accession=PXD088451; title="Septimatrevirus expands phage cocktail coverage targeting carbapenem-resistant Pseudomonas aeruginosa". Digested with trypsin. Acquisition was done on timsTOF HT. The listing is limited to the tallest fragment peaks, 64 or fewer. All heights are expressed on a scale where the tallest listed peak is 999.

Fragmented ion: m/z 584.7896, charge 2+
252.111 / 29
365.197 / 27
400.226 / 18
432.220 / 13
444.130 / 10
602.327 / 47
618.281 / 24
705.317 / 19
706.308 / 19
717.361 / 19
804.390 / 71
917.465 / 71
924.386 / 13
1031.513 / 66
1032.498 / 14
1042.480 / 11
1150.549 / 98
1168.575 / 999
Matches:
1. HNLSDTTPQR - 0.99
Modified residues: none
Molecular formula: C47H77N17O18
Calculated mass: 1167.5632 Da
Mass error: +1.2 ppm
Share of listed intensity explained: 86%
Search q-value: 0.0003
Observed mass: 1167.565 Da
Order not fixed by the main ion series: P8-R10
Labelled peaks: 252.111 = b2, 365.197 = b3, 400.226 = y3, 602.327 = y5, 717.361 = y6, 804.390 = y7, 917.465 = y8, 1031.513 = y9, 1168.575 = prec